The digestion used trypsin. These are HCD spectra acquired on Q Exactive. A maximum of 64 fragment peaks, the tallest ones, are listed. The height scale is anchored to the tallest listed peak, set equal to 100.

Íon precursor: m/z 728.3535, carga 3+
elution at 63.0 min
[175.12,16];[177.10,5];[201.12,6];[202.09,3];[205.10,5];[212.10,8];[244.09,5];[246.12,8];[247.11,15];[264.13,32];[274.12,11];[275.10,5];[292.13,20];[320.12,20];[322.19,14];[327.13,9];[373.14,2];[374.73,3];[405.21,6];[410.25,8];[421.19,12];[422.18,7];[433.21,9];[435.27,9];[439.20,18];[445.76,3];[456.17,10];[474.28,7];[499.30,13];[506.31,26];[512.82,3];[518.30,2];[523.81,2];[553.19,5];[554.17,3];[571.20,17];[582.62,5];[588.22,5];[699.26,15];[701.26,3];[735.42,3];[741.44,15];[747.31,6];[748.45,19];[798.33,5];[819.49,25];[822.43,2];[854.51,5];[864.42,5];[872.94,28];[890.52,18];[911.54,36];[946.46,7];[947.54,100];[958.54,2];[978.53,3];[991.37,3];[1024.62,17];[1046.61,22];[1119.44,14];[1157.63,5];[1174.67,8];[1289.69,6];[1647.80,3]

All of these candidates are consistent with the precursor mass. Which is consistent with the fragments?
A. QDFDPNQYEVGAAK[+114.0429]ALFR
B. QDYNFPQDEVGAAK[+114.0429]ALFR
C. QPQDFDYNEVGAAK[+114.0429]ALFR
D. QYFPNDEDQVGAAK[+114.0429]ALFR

Chosen: D (QYFPNDEDQVGAAK[+114.0429]ALFR). Matched b and y ions by option: 15 for A, 15 for B, 15 for C and 21 for D.

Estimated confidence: 99%
Marked peaks: 175.12 [y1], 322.19 [y2], 435.27 [y3], 506.31 [y4], 748.45 [y5], 374.73 [y5++], 819.49 [y6], 410.25 [y6++], 890.52 [y7], 445.76 [y7++], 947.54 [y8], 474.28 [y8++], 1046.61 [y9], 523.81 [y9++], 1174.67 [y10], 1289.69 [y11], 1647.80 [y14], 872.94 [y15++], 946.46 [y16++], 292.13 [b2], 439.20 [b3], 864.42 [y15-NH3++], 274.12 [b2-H2O], 275.10 [b2-NH3], 421.19 [b3-H2O], 747.31 [b6-H2O], 991.37 [b8-H2O], 1119.44 [b9-H2O], 264.13 [a2], 212.10 [internal PN], 244.09 [internal DQ], 327.13 [internal PND], 373.14 [internal EDQ], 456.17 [internal PNDE], 571.20 [internal PNDED], 699.26 [internal PNDEDQ]